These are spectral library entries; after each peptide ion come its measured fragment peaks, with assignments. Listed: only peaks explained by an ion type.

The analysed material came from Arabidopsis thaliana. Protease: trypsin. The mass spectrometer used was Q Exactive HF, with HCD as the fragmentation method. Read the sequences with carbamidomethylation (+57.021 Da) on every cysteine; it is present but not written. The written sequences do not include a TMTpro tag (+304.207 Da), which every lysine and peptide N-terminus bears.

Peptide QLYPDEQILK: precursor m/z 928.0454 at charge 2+
(213.087, 5) internal PD, (305.214, 25) tag ion, (342.130, 9) internal PDE
(405.278, 19) a1, (433.273, 100) b1, (451.320, 67) y1
(470.188, 21) internal PDEQ, (518.362, 17) a2, (546.357, 84) b2
(564.404, 46) y2, (583.273, 16) internal PDEQI, (677.487, 18) y3
(681.427, 29) a3, (692.391, 6) b3-17, (696.354, 6) internal PDEQIL
(709.420, 89) b3, (788.525, 4) y4-17, (805.546, 10) y4
(916.581, 5) y5-18, (921.499, 18) b5, (934.590, 17) y5
(1049.625, 4) y6, (1050.538, 9) b6, (1146.668, 50) y7
(1150.604, 4) a7, (1178.601, 17) b7, (1291.687, 9) b8
(1309.732, 12) y8, (1404.769, 6) b9, (1405.795, 3) y9-17
(1422.813, 6) y9
Posterior probability: 99%

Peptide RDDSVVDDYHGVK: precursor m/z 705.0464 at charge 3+
(110.072, 100) immonium H, (136.076, 13) immonium Y, (195.088, 12) internal HG
(301.129, 13) internal YH, (305.214, 21) tag ion, (346.187, 11) b3^2
(358.152, 5) internal YHG, (372.738, 30) y4^2, (451.320, 65) y1
(454.268, 7) y5^2, (546.287, 25) b7^2, (550.389, 22) y2
(603.800, 64) b8^2, (607.410, 95) y3, (685.331, 16) b9^2
(691.370, 19) b3, (699.043, 5) precursor-18^3, (744.469, 16) y4
(782.372, 16) b11^2, (976.546, 5) b6, (1091.568, 25) b7
(1206.591, 66) b8
Posterior probability: 99%